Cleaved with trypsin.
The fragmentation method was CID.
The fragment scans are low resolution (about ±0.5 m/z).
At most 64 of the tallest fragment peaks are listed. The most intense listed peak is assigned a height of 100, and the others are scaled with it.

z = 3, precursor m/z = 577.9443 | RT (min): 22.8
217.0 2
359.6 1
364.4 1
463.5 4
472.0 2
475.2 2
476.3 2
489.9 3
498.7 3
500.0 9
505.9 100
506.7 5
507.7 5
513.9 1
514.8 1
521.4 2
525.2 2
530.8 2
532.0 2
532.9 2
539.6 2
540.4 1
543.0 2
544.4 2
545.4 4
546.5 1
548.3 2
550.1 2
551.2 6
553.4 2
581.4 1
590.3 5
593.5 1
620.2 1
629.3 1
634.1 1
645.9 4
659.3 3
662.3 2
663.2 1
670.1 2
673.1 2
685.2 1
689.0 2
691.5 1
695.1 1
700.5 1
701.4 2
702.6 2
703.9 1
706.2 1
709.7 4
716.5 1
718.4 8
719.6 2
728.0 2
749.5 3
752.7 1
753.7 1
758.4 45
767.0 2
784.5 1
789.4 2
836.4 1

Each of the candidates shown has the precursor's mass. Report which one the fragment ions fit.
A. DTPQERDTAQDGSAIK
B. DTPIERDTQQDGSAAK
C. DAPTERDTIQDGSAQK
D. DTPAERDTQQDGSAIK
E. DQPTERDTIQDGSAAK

Candidate A: DTPQERDTAQDGSAIK. b and y ions matched to peaks: 15 for A, 4 for B, 6 for C, 13 for D and 7 for E.

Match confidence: confident
Interpreted peaks: 498.7: b9-H2O++, 500.0: y14-H2O+++, 505.9: y14+++, 507.7: b9++, 590.3: y6, 645.9: y12++, 718.4: y7, 719.6: y7 isotope, 758.4: y14++